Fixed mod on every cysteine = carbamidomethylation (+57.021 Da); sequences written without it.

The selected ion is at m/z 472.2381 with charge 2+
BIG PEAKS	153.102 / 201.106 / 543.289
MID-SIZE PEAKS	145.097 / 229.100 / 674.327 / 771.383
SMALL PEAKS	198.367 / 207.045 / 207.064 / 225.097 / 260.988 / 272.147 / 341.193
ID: ATPMPSRPS
Estimated confidence: high
Mods: none
Calculated monoisotopic mass: 942.4593 Da
Mass error: +2.5 ppm
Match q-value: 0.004
Protein match: Microtubule-associated protein 4 (MAP4, P27816)
Organism: Homo sapiens
Peak labels: 543.289 y5; 272.147 y5++; 674.327 y6; 771.383 y7; 341.193 y3-H2O; 145.097 a2; 201.106 PM-CO internal; 229.100 PM internal

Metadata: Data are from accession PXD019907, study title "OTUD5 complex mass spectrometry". The material is from Homo sapiens. Nuclear extracts of stable Flag-OTUD5 Hep3B cells; anti-Flag M2 bead immunoprecipitation; LC-MS/MS on Q Exactive HF (75 min gradient). Experimental condition: strain: Hep3B; material: nuclear extract; genotype: stable Flag-OTUD5 overexpression; treatment: bait: Flag-OTUD5; medium: DMEM with 10% FBS; extract: anti-Flag M2 immunoprecipitation. Proteins were subjected to digestion with trypsin. The instrument in this experiment was Q Exactive HF; ions were fragmented by HCD.